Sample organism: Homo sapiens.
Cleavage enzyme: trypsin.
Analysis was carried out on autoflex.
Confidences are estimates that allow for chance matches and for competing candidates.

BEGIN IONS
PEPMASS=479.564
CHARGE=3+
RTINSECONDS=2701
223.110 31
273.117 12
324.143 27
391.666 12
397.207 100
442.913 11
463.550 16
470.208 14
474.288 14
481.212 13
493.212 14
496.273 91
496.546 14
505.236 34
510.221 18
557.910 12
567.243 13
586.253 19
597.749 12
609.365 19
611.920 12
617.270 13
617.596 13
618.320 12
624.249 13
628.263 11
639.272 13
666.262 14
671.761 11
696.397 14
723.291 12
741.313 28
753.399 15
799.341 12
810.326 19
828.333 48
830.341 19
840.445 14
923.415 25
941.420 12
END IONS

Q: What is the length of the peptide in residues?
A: Residue count: 12.

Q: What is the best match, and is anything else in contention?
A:
* WHWSSGSLVSYK (0.95)

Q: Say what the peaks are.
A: 397.207 (y3) | 496.273 (y4) | 609.365 (y5) | 696.397 (y6) | 753.399 (y7) | 840.445 (y8) | 324.143 (b2) | 510.221 (b3) | 741.313 (b6) | 828.333 (b7) | 941.420 (b8) | 666.262 (b5-H2O) | 723.291 (b6-H2O) | 810.326 (b7-H2O) | 923.415 (b8-H2O)

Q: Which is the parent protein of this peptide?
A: Lithostathine-1-alpha (REG1A, P05451), residues 111 to 122; the same sequence is also encoded elsewhere (other genes: 1).